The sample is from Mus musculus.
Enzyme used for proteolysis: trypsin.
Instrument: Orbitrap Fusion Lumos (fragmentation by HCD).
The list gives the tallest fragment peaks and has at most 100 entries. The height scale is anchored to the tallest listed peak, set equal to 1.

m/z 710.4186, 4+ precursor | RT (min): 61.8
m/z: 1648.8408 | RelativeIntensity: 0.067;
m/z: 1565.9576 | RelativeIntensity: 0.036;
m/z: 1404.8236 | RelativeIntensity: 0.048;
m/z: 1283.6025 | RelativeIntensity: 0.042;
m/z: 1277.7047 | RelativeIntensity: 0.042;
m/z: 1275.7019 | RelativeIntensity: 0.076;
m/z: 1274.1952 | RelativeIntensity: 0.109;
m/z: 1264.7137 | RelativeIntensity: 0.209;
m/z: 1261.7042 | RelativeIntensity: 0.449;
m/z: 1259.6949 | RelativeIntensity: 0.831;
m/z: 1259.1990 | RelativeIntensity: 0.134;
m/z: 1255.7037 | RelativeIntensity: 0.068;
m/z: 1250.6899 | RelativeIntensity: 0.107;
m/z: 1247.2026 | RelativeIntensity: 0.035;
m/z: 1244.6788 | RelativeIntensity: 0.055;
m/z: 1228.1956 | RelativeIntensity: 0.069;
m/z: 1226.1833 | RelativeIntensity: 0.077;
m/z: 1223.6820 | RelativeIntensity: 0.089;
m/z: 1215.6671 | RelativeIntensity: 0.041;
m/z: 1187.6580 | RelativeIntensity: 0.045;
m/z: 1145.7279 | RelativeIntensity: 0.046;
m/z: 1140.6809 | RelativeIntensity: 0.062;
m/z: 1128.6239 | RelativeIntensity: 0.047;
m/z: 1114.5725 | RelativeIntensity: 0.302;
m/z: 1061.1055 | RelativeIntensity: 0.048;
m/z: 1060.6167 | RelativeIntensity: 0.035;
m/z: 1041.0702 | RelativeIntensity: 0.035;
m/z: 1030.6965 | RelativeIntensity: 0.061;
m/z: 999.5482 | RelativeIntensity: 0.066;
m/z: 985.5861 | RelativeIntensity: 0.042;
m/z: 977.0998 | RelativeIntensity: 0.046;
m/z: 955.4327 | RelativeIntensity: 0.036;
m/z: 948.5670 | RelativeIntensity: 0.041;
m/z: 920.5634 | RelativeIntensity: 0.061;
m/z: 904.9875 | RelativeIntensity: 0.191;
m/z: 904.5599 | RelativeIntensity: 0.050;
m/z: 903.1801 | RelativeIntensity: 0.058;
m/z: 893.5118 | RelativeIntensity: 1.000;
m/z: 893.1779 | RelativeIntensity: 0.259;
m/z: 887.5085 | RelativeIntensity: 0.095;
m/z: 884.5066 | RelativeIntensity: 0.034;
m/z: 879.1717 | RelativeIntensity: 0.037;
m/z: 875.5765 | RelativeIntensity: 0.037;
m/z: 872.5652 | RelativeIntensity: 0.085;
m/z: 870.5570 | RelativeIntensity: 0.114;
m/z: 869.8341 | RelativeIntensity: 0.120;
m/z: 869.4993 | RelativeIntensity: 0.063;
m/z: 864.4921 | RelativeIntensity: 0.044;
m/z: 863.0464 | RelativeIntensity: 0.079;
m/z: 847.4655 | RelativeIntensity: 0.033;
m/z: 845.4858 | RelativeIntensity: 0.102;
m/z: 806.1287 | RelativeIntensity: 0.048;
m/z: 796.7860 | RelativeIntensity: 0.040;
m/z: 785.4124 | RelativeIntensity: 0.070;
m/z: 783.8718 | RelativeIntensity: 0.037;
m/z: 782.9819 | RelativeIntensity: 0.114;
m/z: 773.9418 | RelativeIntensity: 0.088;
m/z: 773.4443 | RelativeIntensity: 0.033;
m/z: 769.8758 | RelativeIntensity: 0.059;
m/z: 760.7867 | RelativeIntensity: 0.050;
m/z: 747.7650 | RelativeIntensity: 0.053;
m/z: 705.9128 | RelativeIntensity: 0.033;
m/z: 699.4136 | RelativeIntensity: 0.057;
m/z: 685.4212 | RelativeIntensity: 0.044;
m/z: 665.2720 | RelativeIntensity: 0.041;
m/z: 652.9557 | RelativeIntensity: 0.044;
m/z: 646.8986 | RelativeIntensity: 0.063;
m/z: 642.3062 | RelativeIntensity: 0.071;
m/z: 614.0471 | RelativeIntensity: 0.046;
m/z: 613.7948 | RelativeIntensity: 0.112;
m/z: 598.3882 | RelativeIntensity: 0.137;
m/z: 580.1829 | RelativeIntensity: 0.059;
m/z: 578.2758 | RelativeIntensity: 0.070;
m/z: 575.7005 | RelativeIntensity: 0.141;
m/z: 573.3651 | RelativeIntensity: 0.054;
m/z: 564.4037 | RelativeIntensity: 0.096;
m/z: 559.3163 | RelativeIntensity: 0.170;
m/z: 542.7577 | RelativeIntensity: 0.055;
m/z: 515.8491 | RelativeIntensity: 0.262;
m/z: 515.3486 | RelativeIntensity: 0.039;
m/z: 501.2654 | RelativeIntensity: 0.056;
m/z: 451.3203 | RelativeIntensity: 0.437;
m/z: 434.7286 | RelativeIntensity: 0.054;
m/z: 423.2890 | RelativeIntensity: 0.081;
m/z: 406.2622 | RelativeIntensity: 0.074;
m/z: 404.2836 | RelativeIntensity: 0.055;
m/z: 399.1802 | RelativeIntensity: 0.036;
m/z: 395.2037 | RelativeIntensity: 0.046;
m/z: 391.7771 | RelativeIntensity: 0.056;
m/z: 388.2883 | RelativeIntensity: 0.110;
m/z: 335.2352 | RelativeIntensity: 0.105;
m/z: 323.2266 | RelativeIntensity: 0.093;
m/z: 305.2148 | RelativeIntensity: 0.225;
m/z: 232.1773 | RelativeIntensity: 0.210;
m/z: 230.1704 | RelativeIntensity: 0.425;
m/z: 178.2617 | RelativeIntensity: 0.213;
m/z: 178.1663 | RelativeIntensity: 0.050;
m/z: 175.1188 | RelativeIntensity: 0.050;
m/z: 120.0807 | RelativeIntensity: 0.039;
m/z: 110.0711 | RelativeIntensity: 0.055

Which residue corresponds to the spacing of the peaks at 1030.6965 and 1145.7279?
A residue mass of 115.0269, that of aspartate (D), matches the observed gap of 115.0314.

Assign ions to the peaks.
451.3203 -> y1 +K(+304.21), 598.3882 -> y2 +F, 1030.6965 -> y3 +K(+304.21), 515.8491 -> y3^2, 1145.7279 -> y4 +D, 573.3651 -> y4^2, 646.8986 -> y5^2 +F, 863.0464 -> y6^2 +K(+304.21), 575.7005 -> y6^3, 920.5634 -> y7^2 +D, 614.0471 -> y7^3, 977.0998 -> y8^2 +L, 685.4212 -> y9^3 +T, 1140.6809 -> y11^2 +PE, 760.7867 -> y11^3, 406.2622 -> b1 +(+304.21)-T, 559.3163 -> b2 +H(+15.99), 785.4124 -> b4 +PE, 999.5482 -> b6 +TL, 1114.5725 -> b7 +D, 773.9418 -> b8^2 +K(+304.21), 904.9875 -> b10^2 +FD, 747.7650 -> b11^3 +K(+304.21), 796.7860 -> b12^3 +F, 434.7286 -> b5-H2O^2, 705.9128 -> prec-H2O^4, 110.0711 -> imm(H), 120.0807 -> imm(F), 305.2148 -> cleaved tag

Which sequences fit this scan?
(+304.21)-TH(+15.99)PETLDK(+304.21)FDK(+304.21)FK(+304.21) (90%)

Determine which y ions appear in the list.
y1, y2, y3, y4, y5, y6, y7, y8, y9 and y11.

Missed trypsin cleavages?
2, after K8 and K11.